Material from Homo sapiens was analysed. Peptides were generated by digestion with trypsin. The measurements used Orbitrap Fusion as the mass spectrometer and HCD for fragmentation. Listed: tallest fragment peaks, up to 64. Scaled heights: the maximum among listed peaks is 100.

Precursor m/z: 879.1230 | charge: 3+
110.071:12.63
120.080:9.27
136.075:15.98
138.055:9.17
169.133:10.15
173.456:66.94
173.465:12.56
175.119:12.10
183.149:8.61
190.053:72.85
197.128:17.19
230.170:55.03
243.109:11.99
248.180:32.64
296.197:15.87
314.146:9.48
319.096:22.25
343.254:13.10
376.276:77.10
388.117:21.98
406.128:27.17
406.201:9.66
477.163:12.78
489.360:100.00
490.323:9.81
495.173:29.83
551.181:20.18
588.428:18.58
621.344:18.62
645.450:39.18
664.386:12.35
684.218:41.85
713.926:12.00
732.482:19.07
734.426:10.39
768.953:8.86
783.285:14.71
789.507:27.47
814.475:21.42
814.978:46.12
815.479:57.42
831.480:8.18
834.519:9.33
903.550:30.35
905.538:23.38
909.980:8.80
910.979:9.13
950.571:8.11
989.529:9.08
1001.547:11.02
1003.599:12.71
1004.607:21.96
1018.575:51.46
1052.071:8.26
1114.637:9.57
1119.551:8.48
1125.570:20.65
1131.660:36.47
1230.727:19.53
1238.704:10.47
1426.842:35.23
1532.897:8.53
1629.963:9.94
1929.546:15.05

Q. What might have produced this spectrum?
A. [Acetyl]-M[Oxidation]ESYDVIANQPVVIDNGSGVIK[TMT6plex] (near certain)

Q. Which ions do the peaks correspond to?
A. 136.075 is Imm-Y; 169.133 is internal-PV-CO; 190.053 is b_1; 197.128 is internal-PV; 230.170 is intact tag; 243.109 is internal-NQ; 296.197 is internal-PVV; 314.146 is internal-ANQ; 319.096 is b_2; 376.276 is y_1; 388.117 is b_3-H2O; 406.128 is b_3; 489.360 is y_2; 495.173 is internal-ESYD; 551.181 is b_4-H2O; 588.428 is y_3; 645.450 is y_4; 684.218 is b_5; 713.926 is y_12++; 732.482 is y_5; 768.953 is y_13-H2O++; 783.285 is b_6; 789.507 is y_6; 903.550 is y_7; 1001.547 is y_8-NH3; 1018.575 is y_8; 1114.637 is y_9-NH3; 1131.660 is y_9; 1230.727 is y_10; 1426.842 is y_12